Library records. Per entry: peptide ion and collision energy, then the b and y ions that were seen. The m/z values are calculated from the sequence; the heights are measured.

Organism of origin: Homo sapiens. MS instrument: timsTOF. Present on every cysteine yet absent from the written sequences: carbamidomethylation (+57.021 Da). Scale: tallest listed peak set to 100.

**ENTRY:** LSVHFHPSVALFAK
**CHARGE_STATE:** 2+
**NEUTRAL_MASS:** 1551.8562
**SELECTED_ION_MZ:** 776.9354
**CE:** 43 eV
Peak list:
  pico m/z 218.150, int. 56 = y2
  pico m/z 365.218, int. 100 = y3
  pico m/z 437.251, int. 34 = b4
  pico m/z 478.302, int. 19 = y4
  pico m/z 549.340, int. 61 = y5
  pico m/z 584.319, int. 50 = b5
  pico m/z 648.408, int. 27 = y6
  pico m/z 721.378, int. 76 = b6
  pico m/z 735.440, int. 32 = y7
  pico m/z 818.431, int. 33 = b7
  pico m/z 832.493, int. 48 = y8
  pico m/z 969.552, int. 43 = y9
  pico m/z 1004.531, int. 28 = b9
  pico m/z 1075.568, int. 50 = b10
  pico m/z 1116.620, int. 47 = y10
  pico m/z 1188.652, int. 30 = b11
  pico m/z 1335.721, int. 39 = b12
//

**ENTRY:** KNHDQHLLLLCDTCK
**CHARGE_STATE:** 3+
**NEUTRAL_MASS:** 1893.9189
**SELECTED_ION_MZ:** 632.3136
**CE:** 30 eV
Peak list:
  pico m/z 307.143, int. 89 = y2
  pico m/z 437.220, int. 94 = b7++
  pico m/z 493.762, int. 100 = b8++
  pico m/z 495.231, int. 65 = b4
  pico m/z 550.304, int. 90 = b9++
  pico m/z 683.249, int. 48 = y5
  pico m/z 760.349, int. 73 = b6
  pico m/z 796.333, int. 63 = y6
  pico m/z 874.914, int. 68 = b14++
  pico m/z 909.417, int. 50 = y7
//

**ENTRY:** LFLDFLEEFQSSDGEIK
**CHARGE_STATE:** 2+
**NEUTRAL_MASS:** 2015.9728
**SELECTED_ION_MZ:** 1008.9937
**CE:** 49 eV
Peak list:
  pico m/z 261.160, int. 47 = b2
  pico m/z 374.244, int. 28 = b3
  pico m/z 389.239, int. 100 = y3
  pico m/z 489.271, int. 56 = b4
  pico m/z 561.288, int. 21 = y5
  pico m/z 636.339, int. 49 = b5
  pico m/z 648.320, int. 41 = y6
  pico m/z 735.352, int. 37 = y7
  pico m/z 749.423, int. 63 = b6
  pico m/z 863.411, int. 26 = y8
  pico m/z 878.466, int. 11 = b7
  pico m/z 1007.508, int. 29 = b8
  pico m/z 1010.479, int. 74 = y9
  pico m/z 1139.521, int. 78 = y10
  pico m/z 1268.564, int. 91 = y11
  pico m/z 1381.648, int. 29 = y12
//

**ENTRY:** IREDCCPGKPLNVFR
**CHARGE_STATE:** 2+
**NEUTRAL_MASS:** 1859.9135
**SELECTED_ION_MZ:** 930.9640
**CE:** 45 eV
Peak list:
  pico m/z 514.262, int. 71 = b4
  pico m/z 535.299, int. 48 = y4
  pico m/z 745.436, int. 41 = y6
  pico m/z 930.552, int. 7 = y8
  pico m/z 1116.492, int. 51 = b9
  pico m/z 1347.666, int. 100 = y11
//

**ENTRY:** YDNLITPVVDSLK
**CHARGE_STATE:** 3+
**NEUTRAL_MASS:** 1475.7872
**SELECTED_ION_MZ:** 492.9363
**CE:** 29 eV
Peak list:
  pico m/z 347.229, int. 30 = y3
  pico m/z 462.256, int. 43 = y4
  pico m/z 486.292, int. 100 = y9++
  pico m/z 561.324, int. 43 = y5
  pico m/z 720.356, int. 24 = b6
  pico m/z 817.409, int. 24 = b7
  pico m/z 916.477, int. 14 = b8
  pico m/z 1015.546, int. 24 = b9
  pico m/z 1130.573, int. 22 = b10
//

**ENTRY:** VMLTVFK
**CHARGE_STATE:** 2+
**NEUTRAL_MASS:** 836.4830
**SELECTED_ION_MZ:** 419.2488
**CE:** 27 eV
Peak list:
  pico m/z 294.181, int. 52 = y2
  pico m/z 393.250, int. 24 = y3
  pico m/z 494.297, int. 53 = y4
  pico m/z 607.381, int. 100 = y5
  pico m/z 691.385, int. 31 = b6
  pico m/z 738.422, int. 81 = y6
//